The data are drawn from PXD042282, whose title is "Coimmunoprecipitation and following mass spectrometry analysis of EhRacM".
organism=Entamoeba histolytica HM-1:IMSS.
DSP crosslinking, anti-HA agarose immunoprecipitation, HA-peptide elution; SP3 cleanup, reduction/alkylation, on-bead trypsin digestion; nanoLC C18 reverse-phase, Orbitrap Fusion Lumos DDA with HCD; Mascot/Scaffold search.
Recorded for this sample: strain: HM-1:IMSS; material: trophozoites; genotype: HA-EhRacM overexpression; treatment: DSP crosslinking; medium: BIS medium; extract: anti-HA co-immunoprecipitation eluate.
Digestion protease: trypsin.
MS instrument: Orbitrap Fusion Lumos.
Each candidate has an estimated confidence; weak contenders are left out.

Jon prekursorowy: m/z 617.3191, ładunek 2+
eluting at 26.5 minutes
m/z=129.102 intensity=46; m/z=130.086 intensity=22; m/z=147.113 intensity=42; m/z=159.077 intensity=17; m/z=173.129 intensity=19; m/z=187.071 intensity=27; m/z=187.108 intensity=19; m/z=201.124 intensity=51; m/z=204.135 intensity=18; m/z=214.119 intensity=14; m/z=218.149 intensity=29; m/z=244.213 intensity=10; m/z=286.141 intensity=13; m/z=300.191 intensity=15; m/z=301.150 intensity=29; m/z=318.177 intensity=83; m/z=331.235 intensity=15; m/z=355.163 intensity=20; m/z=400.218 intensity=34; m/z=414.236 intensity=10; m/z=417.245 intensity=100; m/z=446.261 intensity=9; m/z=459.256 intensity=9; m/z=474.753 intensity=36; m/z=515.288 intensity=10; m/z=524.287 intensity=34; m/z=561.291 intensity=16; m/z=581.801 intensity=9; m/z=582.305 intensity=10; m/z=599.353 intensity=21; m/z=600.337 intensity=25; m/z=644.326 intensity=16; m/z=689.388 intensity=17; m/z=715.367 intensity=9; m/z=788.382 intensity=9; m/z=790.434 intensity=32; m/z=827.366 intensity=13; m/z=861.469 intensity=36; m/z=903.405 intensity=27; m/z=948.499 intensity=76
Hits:
#1 ADVSATKDDIAK	secure, 99%
Chemical formula: C51H88N14O21
Theoretical neutral mass: 1232.6248 Da
Error: -1.0 ppm
Protein match: Myosin heavy chain (EHI_110180, C4LU72)
Residues: 1037-1048
Measured neutral mass: 1232.624 Da
Labelled peaks: 129.102 y_1-18, 130.086 y_1-17, 147.113 y_1, 159.077 a_2, 187.071 b_2, 187.108 VS internal, 201.124 y_2-17, 218.149 y_2, 286.141 b_3, 331.235 y_3, 355.163 b_4-18, 446.261 y_4, 474.753 y_9^2, 515.288 y_10-18^2, 524.287 y_10^2, 561.291 y_5, 581.801 y_11^2, 582.305 y_11^2 iso1, 689.388 y_6, 788.382 b_8, 790.434 y_7, 861.469 y_8, 903.405 b_9, 948.499 y_9